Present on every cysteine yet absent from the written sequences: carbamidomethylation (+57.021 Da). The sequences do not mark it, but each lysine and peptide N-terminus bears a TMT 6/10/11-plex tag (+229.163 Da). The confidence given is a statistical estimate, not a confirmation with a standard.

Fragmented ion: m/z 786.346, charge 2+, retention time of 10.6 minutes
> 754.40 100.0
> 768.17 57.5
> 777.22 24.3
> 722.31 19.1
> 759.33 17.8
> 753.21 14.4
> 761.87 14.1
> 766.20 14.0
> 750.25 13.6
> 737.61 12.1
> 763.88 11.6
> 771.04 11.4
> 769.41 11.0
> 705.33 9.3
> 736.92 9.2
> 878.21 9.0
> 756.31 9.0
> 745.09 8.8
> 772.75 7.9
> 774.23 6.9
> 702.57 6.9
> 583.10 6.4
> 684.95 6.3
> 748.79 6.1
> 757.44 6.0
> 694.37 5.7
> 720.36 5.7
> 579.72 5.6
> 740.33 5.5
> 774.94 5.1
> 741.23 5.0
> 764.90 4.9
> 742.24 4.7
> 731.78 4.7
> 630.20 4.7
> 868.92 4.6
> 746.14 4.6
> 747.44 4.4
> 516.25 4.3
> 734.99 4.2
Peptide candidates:
1. YESGPDGGEEM[Oxidation]R 60%
2. other 40%
Fragment assignments: 694.37 = y(6), 777.22 = precursor-H2O^2

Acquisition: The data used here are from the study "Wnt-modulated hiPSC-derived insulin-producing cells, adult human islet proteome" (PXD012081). The sample analysed here came from Homo sapiens. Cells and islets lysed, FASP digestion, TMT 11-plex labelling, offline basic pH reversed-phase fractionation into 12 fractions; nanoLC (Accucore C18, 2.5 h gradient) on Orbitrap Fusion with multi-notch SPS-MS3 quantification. Conditions of this sample: run type: fraction series; material: hiPSC-derived pancreatic endocrine cells and adult pancreatic islets (mixed in TMT pool); extract: basic pH reversed-phase peptide fraction. Protease: trypsin. Data were collected with CID fragmentation on Orbitrap Fusion. Fragment m/z values are accurate only to about 0.5.